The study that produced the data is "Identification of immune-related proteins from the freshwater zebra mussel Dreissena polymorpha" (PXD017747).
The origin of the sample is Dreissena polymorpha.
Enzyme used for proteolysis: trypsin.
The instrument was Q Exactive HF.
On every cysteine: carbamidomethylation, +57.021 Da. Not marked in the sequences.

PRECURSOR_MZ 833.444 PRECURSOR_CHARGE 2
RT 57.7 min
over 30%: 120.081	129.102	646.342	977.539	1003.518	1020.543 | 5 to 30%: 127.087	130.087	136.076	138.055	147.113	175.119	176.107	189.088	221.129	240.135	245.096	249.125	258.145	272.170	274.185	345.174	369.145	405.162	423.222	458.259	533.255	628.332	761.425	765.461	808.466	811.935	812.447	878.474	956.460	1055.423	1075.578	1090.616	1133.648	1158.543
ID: TSSEKIPDLSK[Carbamyl]YVR (confidence 0.85); alternatively other (confidence 0.15)
Precursor neutral mass: 1664.873 Da
Assigned peaks: y1 at 175.119 | y2 at 274.185 | y6 at 808.466 | y8 at 1020.543 | y9 at 1133.648 | b2 at 189.088 | b4 at 405.162 | b5 at 533.255 | b6 at 646.342 | y8-NH3 at 1003.518 | b6-H2O at 628.332 | internal SEKI at 458.259 | imm Y at 136.076